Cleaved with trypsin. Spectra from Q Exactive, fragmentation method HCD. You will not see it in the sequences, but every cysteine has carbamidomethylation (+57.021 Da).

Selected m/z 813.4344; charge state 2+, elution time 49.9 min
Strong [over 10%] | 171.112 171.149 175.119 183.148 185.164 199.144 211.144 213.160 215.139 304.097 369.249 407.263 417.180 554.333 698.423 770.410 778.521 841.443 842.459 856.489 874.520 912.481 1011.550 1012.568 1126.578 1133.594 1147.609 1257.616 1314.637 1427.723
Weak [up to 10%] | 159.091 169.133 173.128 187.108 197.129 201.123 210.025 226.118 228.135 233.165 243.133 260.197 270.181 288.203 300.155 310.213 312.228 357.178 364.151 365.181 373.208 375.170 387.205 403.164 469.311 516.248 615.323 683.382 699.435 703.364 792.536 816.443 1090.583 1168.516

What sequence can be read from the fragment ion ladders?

Precursor (2+) at m/z 813.4344: neutral mass 1624.854 Da.

y series | from C-terminus | start H2O + H+ (19.018):
y2 260.197: +241.179 = a gap that fits K + L/I (order open)
y3 407.263: +147.066 = F
y4 554.333: +147.070 = F
y5 683.382: +129.049 = E
y6 770.410: +87.028 = S
y7 841.443: +71.033 = A
y8 912.481: +71.038 = A
y9 1011.550: +99.069 = V
y10 1126.578: +115.028 = D
y11 1257.616: +131.038 = M
y12 1314.637: +57.021 = G
y13 1427.723: +113.086 = L/I
Taking the last y ion from MH+ leaves 198.14 = perhaps V + V

b-ion ladder, read starting at the N-terminus, from a single proton (1.007):
b2 199.144: +198.137 = perhaps V + V
b3 312.228: +113.084 = L/I
b4 369.249: +57.021 = G
b6 615.323: +246.074 = a gap that fits D + M (order open)

Putting the steps together: {198.137}LGMDVAASEFF{241.179}. This is not a full sequence. Leu and Ile weigh the same, so both are written L.

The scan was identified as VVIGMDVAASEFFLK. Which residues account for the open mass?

VV weighs 198.137, for the gap of 198.137.
LK weighs 241.179, for the gap of 241.179.
Its calculated mass is 1624.853 Da, and the precursor gives 1624.854.

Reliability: very strong, 99%
Assignments:
199.144 b2
912.481 y8
171.149 a2
1314.637 y12
1126.578 y10
841.443 y7
1427.723 y13
770.410 y6
1011.550 y9
417.180 internal IGMD
554.333 y4
407.263 y3
369.249 b4
1257.616 y11
185.164 internal VI-CO
304.097 internal GMD
171.112 internal IG
213.160 internal VI
260.197 y2
683.382 y5
270.181 internal VIG
357.178 internal DVAA
615.323 b6
312.228 b3
403.164 internal GMDV
364.151 internal SEF